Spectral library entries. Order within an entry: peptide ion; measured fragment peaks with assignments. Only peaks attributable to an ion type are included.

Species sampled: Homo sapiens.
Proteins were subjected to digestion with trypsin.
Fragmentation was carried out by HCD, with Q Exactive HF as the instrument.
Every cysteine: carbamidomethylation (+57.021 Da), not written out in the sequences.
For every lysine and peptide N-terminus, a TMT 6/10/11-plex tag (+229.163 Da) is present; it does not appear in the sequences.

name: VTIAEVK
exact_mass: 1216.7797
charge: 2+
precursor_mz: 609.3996
mz: [230.170,376.276,402.291,412.276,430.286,475.345,515.376,543.371,604.387,614.408,675.425,715.456,743.450,788.508,842.518]
height: [1.000,0.471,0.114,0.041,0.271,0.147,0.043,0.175,0.084,0.133,0.152,0.035,0.208,0.089,0.053]
assignment: ["intact tag","y1","a2","b2-H2O","b2","y2","a3","b3","y3","b4","y4","a5","b5","y5","b6"]
Certainty: 90%

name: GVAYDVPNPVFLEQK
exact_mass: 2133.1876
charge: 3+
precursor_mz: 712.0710
mz: [120.081,136.076,169.134,184.108,197.129,212.103,215.139,230.170,233.165,243.134,261.160,279.098,287.192,309.156,311.171,344.197,358.265,376.276,386.260,408.224,429.302,457.297,486.324,487.308,504.334,592.366,615.367,620.361,633.377,728.451,735.387,746.461,806.461,834.456,893.529,931.508,992.598,1017.558,1045.552,1089.651]
height: [0.110,0.066,0.223,0.054,0.108,0.302,0.014,0.249,0.053,0.012,0.023,0.013,0.050,0.032,0.014,0.038,0.057,0.209,0.103,0.020,0.015,0.145,0.022,0.069,0.196,0.030,0.069,0.084,0.203,0.016,1.000,0.137,0.051,0.371,0.190,0.015,0.018,0.027,0.167,0.030]
assignment: ["F immonium","Y immonium","internal-VP-CO","internal-PN-CO","internal-VP","internal-PN","internal-LE-CO","intact tag","internal-FL-CO","internal-LE","internal-FL","internal-YD","b1","internal-PNP","internal-VPN","internal-PVF","a2","y1","b2","internal-VPNP","a3","b3","y2-H2O","y2-NH3","y2","a4","y3-H2O","b4","y3","y4-H2O","b5","y4","a6","b6","y5","b7","y6","a8","b8","y7"]
Certainty: 99%

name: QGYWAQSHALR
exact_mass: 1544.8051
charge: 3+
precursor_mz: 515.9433
mz: [110.072,112.087,136.076,157.133,158.093,159.092,175.119,181.108,185.128,197.104,200.103,209.103,225.098,230.170,248.653,278.125,288.203,296.135,330.233,342.214,347.685,358.228,359.240,387.254,415.250,424.194,479.273,496.299,550.319,578.314,583.331,693.379,694.361,711.390,736.398,764.392,782.427,835.430]
height: [0.677,0.042,0.293,0.053,0.084,1.000,0.441,0.049,0.064,0.034,0.031,0.136,0.156,0.758,0.069,0.026,0.103,0.128,0.087,0.032,0.039,0.274,0.195,0.033,0.593,0.035,0.048,0.155,0.480,0.733,0.233,0.041,0.093,0.149,0.170,0.196,0.139,0.083]
assignment: ["H immonium","R-NH3 immonium","Y immonium","internal-AL-CO","y1-NH3","W immonium","y1","internal-HA-CO","internal-AL","internal-SH-CO","internal-AQ","internal-HA","internal-SH","intact tag","y4 2+","internal-SHA-H2O","y2","internal-SHA","a1","y3-NH3","y6-NH3 2+","b1","y3","a2","b2","internal-AQSH","y4-NH3","y4","a3","b3","y5","y6-H2O","y6-NH3","y6","a4","b4","y7","b5"]
Certainty: 99%

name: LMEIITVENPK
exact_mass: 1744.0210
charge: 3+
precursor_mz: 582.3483
mz: [173.129,197.129,201.123,215.139,226.082,229.118,230.170,237.168,244.092,315.259,343.254,359.248,376.276,446.300,473.329,474.295,570.345,575.343,587.372,603.337,688.427,698.401,699.384,716.421,801.510,815.482,829.505,912.543,916.531,930.553]
height: [0.148,0.084,0.078,0.043,0.038,0.038,0.437,0.116,0.024,0.062,0.137,0.021,0.498,0.018,0.831,0.174,0.018,0.140,0.091,1.000,0.123,0.040,0.023,0.849,0.032,0.018,0.197,0.265,0.017,0.086]
assignment: ["internal-TV-CO","internal-IT-H2O","internal-TV","internal-IT","internal-EN-H2O","internal-VE","intact tag","y2 2+","internal-EN","a1","b1","y1-NH3","y1","a2","y2","b2","y3-NH3","a3","y3","b3","a4","y4-H2O","y4-NH3","b4","a5","y5","b5","b6-H2O","y6","b6"]
Certainty: 99%

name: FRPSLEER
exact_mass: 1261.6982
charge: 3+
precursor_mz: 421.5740
mz: [112.087,120.081,157.097,157.108,158.092,167.082,173.129,175.119,185.092,201.124,230.170,241.082,243.134,259.092,267.173,286.151,287.135,304.161,307.186,349.243,350.211,359.216,377.239,415.193,415.757,416.178,427.218,433.204,435.227,480.279,516.313,546.288,615.310,633.320,700.397,712.363,730.372]
height: [0.356,0.430,0.105,0.088,0.291,0.089,0.091,1.000,0.099,0.059,0.749,0.066,0.081,0.068,0.165,0.049,0.118,0.833,0.058,0.166,0.061,0.118,0.324,0.083,0.099,0.048,0.072,0.296,0.050,0.156,0.627,0.245,0.086,0.398,0.237,0.076,0.553]
assignment: ["R-NH3 immonium","F immonium","internal-PS-CO","y1-H2O","y1-NH3","internal-PS-H2O","internal-SL-CO","y1","internal-PS","internal-SL","intact tag","internal-EE-H2O","internal-LE","internal-EE","b2 2+","y2-H2O","y2-NH3","y2","b3-NH3 2+","a1","b4-H2O 2+","b4 2+","b1","y3-H2O","b5 2+","y3-NH3","internal-PSLE","y3","y7-NH3 2+","b6 2+","b2-NH3","y4","y5-H2O","y5","b4-NH3","y6-H2O","y6"]
Certainty: 99%

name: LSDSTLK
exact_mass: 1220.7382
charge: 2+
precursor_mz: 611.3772
mz: [203.066,230.170,315.259,343.254,376.276,402.291,430.286,489.360,527.303,545.313,590.408,602.372,604.351,632.345,659.430,677.440,705.398,715.383,733.393,774.457,792.466,818.483,828.466,846.477,861.489,879.499]
height: [0.018,1.000,0.176,0.169,0.330,0.032,0.074,0.144,0.015,0.372,0.057,0.013,0.019,0.118,0.014,0.275,0.097,0.048,0.145,0.022,0.042,0.043,0.025,0.056,0.011,0.168]
assignment: ["internal-SD","intact tag","a1","b1","y1","a2","b2","y2","b3-H2O","b3","y3","precursor-H2O 2+","a4","b4","y4-H2O","y4","a5","b5-H2O","b5","y5-H2O","y5","a6","b6-H2O","b6","y6-H2O","y6"]
Certainty: 98%